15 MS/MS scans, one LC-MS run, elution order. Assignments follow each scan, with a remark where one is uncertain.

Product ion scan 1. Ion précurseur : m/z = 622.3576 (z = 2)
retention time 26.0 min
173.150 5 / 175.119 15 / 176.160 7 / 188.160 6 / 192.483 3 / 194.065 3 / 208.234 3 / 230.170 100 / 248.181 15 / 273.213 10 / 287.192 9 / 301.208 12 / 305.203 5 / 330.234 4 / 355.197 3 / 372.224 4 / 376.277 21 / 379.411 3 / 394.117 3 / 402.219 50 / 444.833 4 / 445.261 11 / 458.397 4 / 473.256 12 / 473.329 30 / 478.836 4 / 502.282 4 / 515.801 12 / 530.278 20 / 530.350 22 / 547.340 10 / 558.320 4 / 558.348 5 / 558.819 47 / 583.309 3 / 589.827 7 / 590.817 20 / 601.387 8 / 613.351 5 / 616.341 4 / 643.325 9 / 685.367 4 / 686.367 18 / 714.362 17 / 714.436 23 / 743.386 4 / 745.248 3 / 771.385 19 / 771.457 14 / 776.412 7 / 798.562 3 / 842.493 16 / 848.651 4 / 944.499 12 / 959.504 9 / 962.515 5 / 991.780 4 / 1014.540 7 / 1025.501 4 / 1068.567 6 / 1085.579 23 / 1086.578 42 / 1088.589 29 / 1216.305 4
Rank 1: [TMT6plex]-GDAGP[Oxidation]AGPK[TMT6plex] (0.90)
Mass error: +2.6 ppm; Source protein: Collagen alpha-1(I) chain (Col1a1, P11087)
Fragment matches: y1 (376.277), y2 (473.329), y3 (530.350), y4 (601.387), y5 (714.436), y6 (771.457), y7 (842.493), b1 (287.192), b2 (402.219), b3 (473.256), b4 (530.278), b5 (643.325), b6 (714.362), b7 (771.385), a3 (445.261), a4 (502.282), a6 (686.367), a7 (743.386), prec-H2O 2+ (613.351), whole tag (230.170)

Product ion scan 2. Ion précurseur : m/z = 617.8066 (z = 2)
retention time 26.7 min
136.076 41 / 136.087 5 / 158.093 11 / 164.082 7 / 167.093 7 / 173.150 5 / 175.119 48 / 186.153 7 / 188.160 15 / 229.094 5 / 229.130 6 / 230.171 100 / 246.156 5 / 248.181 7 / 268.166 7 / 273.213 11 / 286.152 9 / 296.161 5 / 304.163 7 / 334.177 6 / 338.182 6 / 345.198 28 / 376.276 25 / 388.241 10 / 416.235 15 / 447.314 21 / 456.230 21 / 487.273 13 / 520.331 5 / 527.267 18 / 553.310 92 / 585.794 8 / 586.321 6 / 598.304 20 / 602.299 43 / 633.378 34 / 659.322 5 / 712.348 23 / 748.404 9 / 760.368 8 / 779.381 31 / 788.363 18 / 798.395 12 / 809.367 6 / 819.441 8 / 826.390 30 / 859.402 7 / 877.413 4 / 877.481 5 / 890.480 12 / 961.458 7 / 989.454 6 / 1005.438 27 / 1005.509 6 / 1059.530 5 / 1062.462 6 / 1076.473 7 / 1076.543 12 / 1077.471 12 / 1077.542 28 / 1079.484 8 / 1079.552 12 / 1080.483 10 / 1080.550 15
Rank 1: [TMT6plex]-ED[Dehydrated]AANNYAR (0.60); or [TMT6plex]-E[Dehydrated]DAANNYAR (0.25)
Too few site-determining ions to place the modification firmly.
Fragment matches (best match): y1 (175.119), y2 (246.156), y7 (779.381), b2 (456.230), b3 (527.267), b4 (598.304), b5 (712.348), b6 (826.390), b7 (989.454), y1-NH3 (158.093), y2-NH3 (229.130), b6-NH3 (809.367), a6 (798.395), a7 (961.458), Y immonium (136.076), whole tag (230.171)

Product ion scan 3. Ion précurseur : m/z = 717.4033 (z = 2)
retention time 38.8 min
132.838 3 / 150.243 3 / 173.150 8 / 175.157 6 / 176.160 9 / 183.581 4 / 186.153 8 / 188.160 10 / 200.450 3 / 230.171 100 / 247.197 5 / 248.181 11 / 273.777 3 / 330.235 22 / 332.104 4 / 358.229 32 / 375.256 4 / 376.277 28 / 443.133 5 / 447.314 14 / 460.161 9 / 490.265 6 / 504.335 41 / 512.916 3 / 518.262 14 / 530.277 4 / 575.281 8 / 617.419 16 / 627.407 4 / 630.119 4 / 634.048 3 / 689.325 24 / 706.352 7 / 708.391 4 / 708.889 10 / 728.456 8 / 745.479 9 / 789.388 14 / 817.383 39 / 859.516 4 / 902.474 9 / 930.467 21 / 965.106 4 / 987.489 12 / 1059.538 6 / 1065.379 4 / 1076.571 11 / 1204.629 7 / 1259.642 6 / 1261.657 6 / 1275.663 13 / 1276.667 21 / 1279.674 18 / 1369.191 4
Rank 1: [TMT6plex]-QC[Carbamidomethyl]GNQIGAK[TMT6plex] (0.99)
Mass error: +4.1 ppm
Fragment matches: y1 (376.277), y2 (447.314), y3 (504.335), y4 (617.419), y5 (745.479), y6 (859.516), y8 (1076.571), b1 (358.229), b2 (518.262), b3 (575.281), b4 (689.325), b5 (817.383), b6 (930.467), b7 (987.489), y5-NH3 (728.456), y8-NH3 (1059.538), y8-NH3 2+ (530.277), a1 (330.235), a2 (490.265), a5 (789.388), a6 (902.474), prec-H2O 2+ (708.391), prec-NH3 2+ (708.889), internal C[Carbamidomethyl]GN (332.104), internal C[Carbamidomethyl]GNQ (460.161), whole tag (230.171)

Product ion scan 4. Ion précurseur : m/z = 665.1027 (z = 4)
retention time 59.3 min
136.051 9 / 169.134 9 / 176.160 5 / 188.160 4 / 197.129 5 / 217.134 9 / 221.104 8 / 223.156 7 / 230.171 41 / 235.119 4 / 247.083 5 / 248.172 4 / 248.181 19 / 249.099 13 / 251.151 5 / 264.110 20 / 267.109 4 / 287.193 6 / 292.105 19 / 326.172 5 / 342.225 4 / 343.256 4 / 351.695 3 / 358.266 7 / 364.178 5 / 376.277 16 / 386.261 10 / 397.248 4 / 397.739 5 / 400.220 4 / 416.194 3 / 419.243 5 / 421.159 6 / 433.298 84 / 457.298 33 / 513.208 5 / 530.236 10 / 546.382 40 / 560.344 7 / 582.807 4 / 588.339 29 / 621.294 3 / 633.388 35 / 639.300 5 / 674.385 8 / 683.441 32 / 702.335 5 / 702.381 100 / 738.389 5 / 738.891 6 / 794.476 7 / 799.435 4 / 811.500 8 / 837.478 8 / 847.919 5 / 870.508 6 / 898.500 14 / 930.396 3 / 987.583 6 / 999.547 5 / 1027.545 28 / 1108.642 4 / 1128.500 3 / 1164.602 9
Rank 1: [TMT6plex]-GVAMNPVEHP[Oxidation]FGGGNHQHIGK[TMT6plex] (0.85); or [TMT6plex]-GVAMNPVEHPFGGGNH[Oxidation]QHIGK[TMT6plex] (0.10)
Too few site-determining ions to place the modification firmly.
Mass error: +4.5 ppm; Source protein: Large ribosomal subunit protein uL2 (Rpl8, P62918)
Fragment matches (best match): y1 (376.277), y2 (433.298), y3 (546.382), y4 (683.441), y4 2+ (342.225), y5 (811.500), b1 (287.193), b2 (386.261), b3 (457.298), b4 (588.339), b5 (702.381), b6 (799.435), b7 (898.500), b8 (1027.545), b9 (1164.602), b9 2+ (582.807), y5-NH3 (794.476), y5-NH3 2+ (397.739), a2 (358.266), a4 (560.344), a5 (674.385), a7 (870.508), a8 (999.547), internal PV-CO (169.134), internal PV (197.129), internal HI-CO (223.156), internal EH-H2O (249.099), internal HI (251.151), internal EH (267.109), internal PVE (326.172), internal VAMN (416.194), whole tag (230.171)

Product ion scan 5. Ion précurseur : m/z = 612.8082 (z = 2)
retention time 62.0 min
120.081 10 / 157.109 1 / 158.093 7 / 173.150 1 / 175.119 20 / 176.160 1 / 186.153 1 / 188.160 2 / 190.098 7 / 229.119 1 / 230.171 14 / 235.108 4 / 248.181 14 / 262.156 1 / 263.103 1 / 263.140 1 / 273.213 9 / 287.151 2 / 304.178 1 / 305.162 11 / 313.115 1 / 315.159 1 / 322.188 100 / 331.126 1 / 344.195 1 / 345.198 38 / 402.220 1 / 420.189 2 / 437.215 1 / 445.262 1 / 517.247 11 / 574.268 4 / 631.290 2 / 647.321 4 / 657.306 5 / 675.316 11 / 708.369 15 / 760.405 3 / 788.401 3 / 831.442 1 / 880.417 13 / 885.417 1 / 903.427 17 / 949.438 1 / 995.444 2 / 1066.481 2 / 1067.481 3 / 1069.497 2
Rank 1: [TMT6plex]-N[Deamidated]GDGTIDFR (0.99)
Mass error: +2.7 ppm
Fragment matches: y1 (175.119), y2 (322.188), y3 (437.215), y6 (708.369), y8 (880.417), b1 (345.198), b2 (402.220), b3 (517.247), b4 (574.268), b5 (675.316), b6 (788.401), b7 (903.427), y1-H2O (157.109), y1-NH3 (158.093), y2-H2O (304.178), y2-NH3 (305.162), y3-NH3 (420.189), b5-H2O (657.306), b7-H2O (885.417), a5 (647.321), a6 (760.405), internal ID (229.119), internal DF-CO (235.108), internal DF (263.103), internal GDGT (331.126), F immonium (120.081), whole tag (230.171)

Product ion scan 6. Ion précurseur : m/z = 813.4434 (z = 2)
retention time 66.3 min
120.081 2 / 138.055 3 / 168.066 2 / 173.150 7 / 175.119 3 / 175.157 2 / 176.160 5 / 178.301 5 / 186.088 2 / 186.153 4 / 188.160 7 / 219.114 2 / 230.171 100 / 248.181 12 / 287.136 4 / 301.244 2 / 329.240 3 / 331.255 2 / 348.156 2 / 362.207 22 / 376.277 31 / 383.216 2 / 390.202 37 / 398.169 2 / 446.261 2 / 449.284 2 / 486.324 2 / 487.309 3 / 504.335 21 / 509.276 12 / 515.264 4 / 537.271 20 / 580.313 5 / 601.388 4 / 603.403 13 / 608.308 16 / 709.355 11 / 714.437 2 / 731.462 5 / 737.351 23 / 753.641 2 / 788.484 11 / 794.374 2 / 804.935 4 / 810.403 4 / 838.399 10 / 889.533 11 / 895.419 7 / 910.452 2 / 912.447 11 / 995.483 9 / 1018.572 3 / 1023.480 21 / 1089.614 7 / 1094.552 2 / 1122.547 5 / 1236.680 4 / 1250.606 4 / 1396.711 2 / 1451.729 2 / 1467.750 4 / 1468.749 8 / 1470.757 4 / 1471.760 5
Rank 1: [TMT6plex]-C[Carbamidomethyl]FAETGQVQK[TMT6plex] (0.99)
Mass error: +4.5 ppm
Fragment matches: y1 (376.277), y2 (504.335), y3 (603.403), y4 (731.462), y5 (788.484), y6 (889.533), y7 (1018.572), y8 (1089.614), y9 (1236.680), b1 (390.202), b2 (537.271), b3 (608.308), b4 (737.351), b5 (838.399), b6 (895.419), b7 (1023.480), b8 (1122.547), b9 (1250.606), y2-H2O (486.324), y2-NH3 (487.309), y4-NH3 (714.437), a1 (362.207), a2 (509.276), a3 (580.313), a4 (709.355), a5 (810.403), a7 (995.483), a8 (1094.552), prec-NH3 2+ (804.935), internal GQ (186.088), internal FA (219.114), internal TGQ (287.136), internal FAE (348.156), F immonium (120.081), whole tag (230.171)

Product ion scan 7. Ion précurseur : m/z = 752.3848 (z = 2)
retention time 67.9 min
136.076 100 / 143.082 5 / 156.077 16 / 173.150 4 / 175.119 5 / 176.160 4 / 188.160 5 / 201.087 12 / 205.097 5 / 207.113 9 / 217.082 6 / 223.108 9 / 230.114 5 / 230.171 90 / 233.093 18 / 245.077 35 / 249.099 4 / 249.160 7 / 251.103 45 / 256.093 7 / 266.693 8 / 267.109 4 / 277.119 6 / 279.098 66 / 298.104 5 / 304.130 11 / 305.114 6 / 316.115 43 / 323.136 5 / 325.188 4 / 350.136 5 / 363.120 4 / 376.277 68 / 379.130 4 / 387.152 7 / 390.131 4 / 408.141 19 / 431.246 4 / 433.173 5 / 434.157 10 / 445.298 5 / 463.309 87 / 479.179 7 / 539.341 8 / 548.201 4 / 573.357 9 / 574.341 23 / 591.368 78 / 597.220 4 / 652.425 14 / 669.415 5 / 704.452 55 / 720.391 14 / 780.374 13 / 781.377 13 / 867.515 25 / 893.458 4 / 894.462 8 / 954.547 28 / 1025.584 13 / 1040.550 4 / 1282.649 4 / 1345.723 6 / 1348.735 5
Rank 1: YDEAASYIQSK[TMT6plex] (0.99)
Mass error: +6.3 ppm; Source protein: Guanine nucleotide-binding protein G(i) subunit alpha-2 (Gnai2, P08752)
Fragment matches: y1 (376.277), y2 (463.309), y3 (591.368), y4 (704.452), y5 (867.515), y6 (954.547), y7 (1025.584), b2 (279.098), b3 (408.141), b4 (479.179), y2-H2O (445.298), y3-H2O (573.357), y3-NH3 (574.341), b3-H2O (390.131), a2 (251.103), internal AA (143.082), internal EA (201.087), internal DE-CO (217.082), internal AAS (230.114), internal DE (245.077), internal DEA-H2O (298.104), internal DEA (316.115), internal DEAA (387.152), Y immonium (136.076), whole tag (230.171)

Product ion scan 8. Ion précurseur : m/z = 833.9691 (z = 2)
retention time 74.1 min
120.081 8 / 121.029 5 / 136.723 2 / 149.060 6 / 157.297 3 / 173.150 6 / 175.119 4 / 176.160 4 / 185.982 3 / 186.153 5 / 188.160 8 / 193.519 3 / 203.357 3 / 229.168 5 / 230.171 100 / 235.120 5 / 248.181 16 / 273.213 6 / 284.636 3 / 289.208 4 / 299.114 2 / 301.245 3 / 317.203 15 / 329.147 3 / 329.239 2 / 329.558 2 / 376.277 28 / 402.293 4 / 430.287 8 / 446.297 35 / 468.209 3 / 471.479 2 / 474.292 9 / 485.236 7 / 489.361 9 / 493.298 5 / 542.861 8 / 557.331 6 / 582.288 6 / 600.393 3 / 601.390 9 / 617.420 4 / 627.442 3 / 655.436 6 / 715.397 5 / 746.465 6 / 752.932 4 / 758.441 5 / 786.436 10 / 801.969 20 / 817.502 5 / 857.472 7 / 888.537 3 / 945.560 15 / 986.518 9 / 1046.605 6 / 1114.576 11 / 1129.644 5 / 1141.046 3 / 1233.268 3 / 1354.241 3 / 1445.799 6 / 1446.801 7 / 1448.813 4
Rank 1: [TMT6plex]-PFM[Oxidation]TGAAEQIK[TMT6plex] (0.99)
Mass error: +4.2 ppm; Source protein: Translationally-controlled tumor protein (Tpt1, P63028)
Fragment matches: y1 (376.277), y2 (489.361), y3 (617.420), y4 (746.465), y5 (817.502), y6 (888.537), y7 (945.560), y8 (1046.605), b2 (474.292), y3-NH3 (600.393), y9-CH4SO (1129.644), b3-CH4SO (557.331), b5-CH4SO (715.397), b6-CH4SO (786.436), b7-CH4SO (857.472), b8-CH4SO (986.518), b9-CH4SO (1114.576), a2 (446.297), prec-CH4SO 2+ (801.969), internal AEQ (329.147), F immonium (120.081), whole tag (230.171)

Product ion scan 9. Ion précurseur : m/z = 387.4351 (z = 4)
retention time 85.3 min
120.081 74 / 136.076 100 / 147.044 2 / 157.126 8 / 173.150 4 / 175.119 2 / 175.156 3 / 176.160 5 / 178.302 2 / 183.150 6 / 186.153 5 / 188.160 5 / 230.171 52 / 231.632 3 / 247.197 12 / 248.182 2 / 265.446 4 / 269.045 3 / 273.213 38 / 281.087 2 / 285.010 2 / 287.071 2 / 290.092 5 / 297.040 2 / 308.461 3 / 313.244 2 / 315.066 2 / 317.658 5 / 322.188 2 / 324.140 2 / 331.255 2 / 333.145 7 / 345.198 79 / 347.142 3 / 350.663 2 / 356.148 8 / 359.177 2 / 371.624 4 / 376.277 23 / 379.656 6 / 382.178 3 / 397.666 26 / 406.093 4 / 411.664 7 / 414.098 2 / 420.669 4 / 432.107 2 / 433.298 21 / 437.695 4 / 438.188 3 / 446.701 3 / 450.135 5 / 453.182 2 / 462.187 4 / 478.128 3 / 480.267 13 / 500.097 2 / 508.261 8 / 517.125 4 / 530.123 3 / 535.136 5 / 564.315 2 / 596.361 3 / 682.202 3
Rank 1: [TMT6plex]-DYFEEYGK[TMT6plex] plus a calcium ion in place of two protons (+37.947 Da), site not determined (0.90)
Source protein: Heterogeneous nuclear ribonucleoproteins A2/B1 (Hnrnpa2b1, O88569)
Fragment matches: y1 (376.277), y2 (433.298), y3 (596.361), y4 2+ (382.178), y5 2+ (446.701), b1 (345.198), b2 (508.261), y5-H2O 2+ (437.695), y5-NH3 2+ (438.188), a2 (480.267), internal EE[Cation:Ca]-CO (269.045), internal EE[Cation:Ca] (297.040), internal EE[Cation:Ca]YG (517.125), F immonium (120.081), Y immonium (136.076), whole tag (230.171)

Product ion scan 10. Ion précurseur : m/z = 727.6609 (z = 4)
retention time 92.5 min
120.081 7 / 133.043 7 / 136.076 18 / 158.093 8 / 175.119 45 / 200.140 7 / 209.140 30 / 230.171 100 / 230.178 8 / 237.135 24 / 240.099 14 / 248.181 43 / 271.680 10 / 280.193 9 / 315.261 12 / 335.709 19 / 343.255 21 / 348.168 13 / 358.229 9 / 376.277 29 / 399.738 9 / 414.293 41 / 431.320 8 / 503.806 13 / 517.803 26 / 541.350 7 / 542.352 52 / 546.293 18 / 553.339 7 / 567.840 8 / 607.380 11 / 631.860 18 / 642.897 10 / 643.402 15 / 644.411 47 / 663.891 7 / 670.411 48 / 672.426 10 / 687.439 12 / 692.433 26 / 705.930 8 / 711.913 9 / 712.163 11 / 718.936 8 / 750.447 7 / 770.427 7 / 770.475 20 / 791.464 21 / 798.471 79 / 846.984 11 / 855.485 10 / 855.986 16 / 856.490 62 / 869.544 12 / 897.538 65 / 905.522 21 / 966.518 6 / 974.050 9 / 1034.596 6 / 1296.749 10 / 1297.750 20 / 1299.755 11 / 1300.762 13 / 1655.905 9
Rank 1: [TMT6plex]-LAQQQVHVEM[Oxidation]DVAK[TMT6plex]PDLTAALR (0.99)
Mass error: +3.1 ppm; Source protein: Glial fibrillary acidic protein (Gfap, P03995)
Fragment matches: y1 (175.119), y6 (644.411), y8 (856.490), y9 2+ (607.380), y10 2+ (642.897), y11 2+ (692.433), b1 (343.255), b2 (414.293), b3 (542.352), b4 (670.411), b5 (798.471), b6 (897.538), b7 (1034.596), b7 2+ (517.803), b9 2+ (631.860), y1-NH3 (158.093), a1 (315.261), a5 (770.475), a6 (869.544), internal VH-CO (209.140), internal VH (237.135), internal DVAK[TMT6plex] (643.402), whole tag (230.171)

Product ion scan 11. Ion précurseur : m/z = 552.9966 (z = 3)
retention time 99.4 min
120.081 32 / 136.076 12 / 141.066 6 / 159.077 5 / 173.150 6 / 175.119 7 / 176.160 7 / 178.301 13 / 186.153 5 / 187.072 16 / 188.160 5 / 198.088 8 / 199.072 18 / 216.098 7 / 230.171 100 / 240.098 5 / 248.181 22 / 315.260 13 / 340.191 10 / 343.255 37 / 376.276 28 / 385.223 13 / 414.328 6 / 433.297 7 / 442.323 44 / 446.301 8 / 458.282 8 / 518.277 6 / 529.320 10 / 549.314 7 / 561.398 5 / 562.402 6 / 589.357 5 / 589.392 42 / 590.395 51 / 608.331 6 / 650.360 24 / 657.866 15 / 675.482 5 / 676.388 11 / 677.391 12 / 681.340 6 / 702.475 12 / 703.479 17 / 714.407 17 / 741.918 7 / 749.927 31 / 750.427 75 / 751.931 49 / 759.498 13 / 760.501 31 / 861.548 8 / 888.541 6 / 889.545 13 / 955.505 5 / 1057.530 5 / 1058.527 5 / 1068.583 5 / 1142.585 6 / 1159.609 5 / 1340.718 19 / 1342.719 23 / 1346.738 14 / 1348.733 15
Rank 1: no peptide assigned

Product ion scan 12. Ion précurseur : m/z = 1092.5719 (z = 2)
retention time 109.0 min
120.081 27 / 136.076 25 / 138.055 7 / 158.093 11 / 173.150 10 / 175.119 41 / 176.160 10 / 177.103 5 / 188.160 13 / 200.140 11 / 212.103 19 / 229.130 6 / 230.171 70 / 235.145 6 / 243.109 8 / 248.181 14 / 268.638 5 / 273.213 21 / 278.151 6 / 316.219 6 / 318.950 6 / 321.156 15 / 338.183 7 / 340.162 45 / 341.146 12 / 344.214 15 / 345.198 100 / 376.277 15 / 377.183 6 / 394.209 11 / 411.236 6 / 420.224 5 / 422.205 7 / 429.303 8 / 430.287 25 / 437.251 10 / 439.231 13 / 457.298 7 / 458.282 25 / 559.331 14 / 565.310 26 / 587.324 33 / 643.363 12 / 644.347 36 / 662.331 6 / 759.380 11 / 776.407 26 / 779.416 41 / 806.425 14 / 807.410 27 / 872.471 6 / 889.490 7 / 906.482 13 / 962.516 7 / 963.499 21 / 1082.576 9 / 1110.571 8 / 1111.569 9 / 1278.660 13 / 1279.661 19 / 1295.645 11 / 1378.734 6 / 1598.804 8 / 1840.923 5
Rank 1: [TMT6plex]-N[Deamidated]LEGYVGFANLPNQVYR (0.90)
Mass error: +3.6 ppm; Source protein: Septin-7 (Septin7, O55131)
Fragment matches: y1 (175.119), y2 (338.183), y3 (437.251), y4 (565.310), y6 (776.407), y7 (889.490), y11 (1278.660), b1 (345.198), b2 (458.282), b3 (587.324), b4 (644.347), b5 (807.410), b6 (906.482), b7 (963.499), b8 (1110.571), b10 (1295.645), y1-NH3 (158.093), y2-NH3 (321.156), y3-NH3 (420.224), y5-NH3 (662.331), y6-NH3 (759.380), y7-NH3 (872.471), a2 (430.287), a3 (559.331), a5 (779.416), a8 (1082.576), internal PN (212.103), internal NQ (243.109), internal PNQ (340.162), internal GYVG (377.183), internal NLPN (439.231), F immonium (120.081), Y immonium (136.076), whole tag (230.171), b8 isotope (1111.569), y11 isotope (1279.661)

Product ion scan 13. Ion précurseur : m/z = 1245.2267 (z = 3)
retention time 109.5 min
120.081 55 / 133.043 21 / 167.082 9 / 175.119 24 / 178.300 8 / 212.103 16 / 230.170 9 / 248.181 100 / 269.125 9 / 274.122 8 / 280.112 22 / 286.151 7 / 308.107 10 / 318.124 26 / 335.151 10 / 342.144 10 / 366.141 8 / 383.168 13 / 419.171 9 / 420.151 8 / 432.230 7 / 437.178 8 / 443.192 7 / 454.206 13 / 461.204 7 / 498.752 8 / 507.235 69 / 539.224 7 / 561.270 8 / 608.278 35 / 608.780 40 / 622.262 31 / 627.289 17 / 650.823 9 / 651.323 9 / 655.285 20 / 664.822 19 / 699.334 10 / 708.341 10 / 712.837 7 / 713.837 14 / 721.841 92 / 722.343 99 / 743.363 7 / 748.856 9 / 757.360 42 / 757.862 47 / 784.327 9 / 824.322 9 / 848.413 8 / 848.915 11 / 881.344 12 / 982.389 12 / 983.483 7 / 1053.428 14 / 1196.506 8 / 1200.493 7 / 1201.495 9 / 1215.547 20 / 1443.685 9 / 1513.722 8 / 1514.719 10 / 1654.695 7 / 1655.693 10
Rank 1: [TMT6plex]-Q[Ammonia-loss]TFTGHESDINAIC[Carbamidomethyl]FFPNGNAFATGSDDATC[Carbamidomethyl]R (0.35); or other (0.65)
Fragment matches: y1 (175.119), y2 (335.151), y4 (507.235), y5 (622.262), y7 (824.322), y8 (881.344), y9 (982.389), y10 (1053.428), y11 (1200.493), b9 (1215.547), b9 2+ (608.278), b10 2+ (664.822), b11 2+ (721.841), b12 (1513.722), b12 2+ (757.360), y2-NH3 (318.124), y3-NH3 (419.171), b11-H2O 2+ (712.837), internal PN (212.103), internal PNG (269.125), internal IC[Carbamidomethyl] (274.122), internal C[Carbamidomethyl]F-CO (280.112), internal C[Carbamidomethyl]F (308.107), internal PNGN (383.168), internal PNGNA (454.206), F immonium (120.081), C(cam) immonium (133.043), whole tag (230.170), b9 2+ isotope (608.780), b11 2+ isotope (722.343), b12 2+ isotope (757.862), y11 isotope (1201.495), b12 isotope (1514.719)

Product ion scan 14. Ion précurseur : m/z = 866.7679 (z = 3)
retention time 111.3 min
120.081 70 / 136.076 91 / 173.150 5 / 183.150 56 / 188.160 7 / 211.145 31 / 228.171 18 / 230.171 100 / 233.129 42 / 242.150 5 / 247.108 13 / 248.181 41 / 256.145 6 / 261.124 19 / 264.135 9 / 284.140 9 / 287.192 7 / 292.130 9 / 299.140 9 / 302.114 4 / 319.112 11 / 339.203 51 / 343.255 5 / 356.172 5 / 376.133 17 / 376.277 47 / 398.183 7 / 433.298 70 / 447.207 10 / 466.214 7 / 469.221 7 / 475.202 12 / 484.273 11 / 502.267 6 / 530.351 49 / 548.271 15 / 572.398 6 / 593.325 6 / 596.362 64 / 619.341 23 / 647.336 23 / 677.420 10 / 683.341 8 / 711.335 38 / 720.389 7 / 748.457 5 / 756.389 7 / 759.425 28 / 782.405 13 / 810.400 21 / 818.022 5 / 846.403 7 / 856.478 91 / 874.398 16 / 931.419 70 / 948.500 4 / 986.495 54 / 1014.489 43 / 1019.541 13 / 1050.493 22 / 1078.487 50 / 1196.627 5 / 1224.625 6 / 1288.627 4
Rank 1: [TMT6plex]-GM[Oxidation]GGYYGFPLQYYPYYGK[TMT6plex] (0.99)
Mass error: +4.3 ppm; Source protein: Sodium/potassium-transporting ATPase subunit beta-1 (Atp1b1, P14094)
Fragment matches: y1 (376.277), y2 (433.298), y3 (596.362), y4 (759.425), y5 (856.478), y6 (1019.541), b1 (287.192), b4 (548.271), b5 (711.335), b6 (874.398), b7 (931.419), b8 (1078.487), b10 (1288.627), b4-CH4SO (484.273), b5-CH4SO (647.336), b6-CH4SO (810.400), b8-CH4SO (1014.489), b10-CH4SO (1224.625), a5 (683.341), a6 (846.403), a8 (1050.493), internal PL-CO (183.150), internal PL (211.145), internal YP-CO (233.129), internal LQ (242.150), internal YP (261.124), internal QY-CO (264.135), internal QY (292.130), internal PLQ (339.203), internal PLQY (502.267), F immonium (120.081), Y immonium (136.076), whole tag (230.171)

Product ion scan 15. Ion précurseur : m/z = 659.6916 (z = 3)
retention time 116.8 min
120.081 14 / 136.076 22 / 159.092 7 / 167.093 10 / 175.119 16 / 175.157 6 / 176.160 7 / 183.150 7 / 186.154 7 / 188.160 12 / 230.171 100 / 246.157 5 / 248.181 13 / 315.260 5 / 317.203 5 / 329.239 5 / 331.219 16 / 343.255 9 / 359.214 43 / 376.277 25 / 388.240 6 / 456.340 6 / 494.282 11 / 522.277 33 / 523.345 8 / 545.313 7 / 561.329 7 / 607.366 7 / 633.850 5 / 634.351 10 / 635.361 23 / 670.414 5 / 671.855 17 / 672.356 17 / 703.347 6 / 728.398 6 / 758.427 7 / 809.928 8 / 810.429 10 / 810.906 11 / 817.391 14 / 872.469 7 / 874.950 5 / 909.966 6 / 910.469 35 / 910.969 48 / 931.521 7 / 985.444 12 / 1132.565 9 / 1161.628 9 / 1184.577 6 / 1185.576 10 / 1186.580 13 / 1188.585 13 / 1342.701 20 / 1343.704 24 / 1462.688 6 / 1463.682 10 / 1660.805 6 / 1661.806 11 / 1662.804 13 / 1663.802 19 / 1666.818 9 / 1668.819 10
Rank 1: [TMT6plex]-EYLPIGGLAEFC[Carbamidomethyl]K[TMT6plex] with a sodium ion in place of a proton (+21.982 Da) (unlocalised) (0.40); or other (0.60)
Fragment matches: y1 (376.277), y8 (1132.565), y10 (1342.701), y10 2+ (671.855), y11 2+ (728.398), y12 2+ (809.928), b1 (359.214), b2 (522.277), b3 (635.361), a1 (331.219), a2 (494.282), a3 (607.366), F immonium (120.081), Y immonium (136.076), whole tag (230.171), y10 2+ isotope (672.356), y12 2+ isotope (810.429), y10 isotope (1343.704)

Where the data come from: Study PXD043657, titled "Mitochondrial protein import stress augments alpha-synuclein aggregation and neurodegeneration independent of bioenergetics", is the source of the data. This sample is of Mus musculus origin. Sample conditions: material: spinal cord, Triton X-100 insoluble fraction; extract: 0.5% Triton X-100 insoluble fraction. Protease for the digest: trypsin. Data were collected on Orbitrap Fusion Lumos.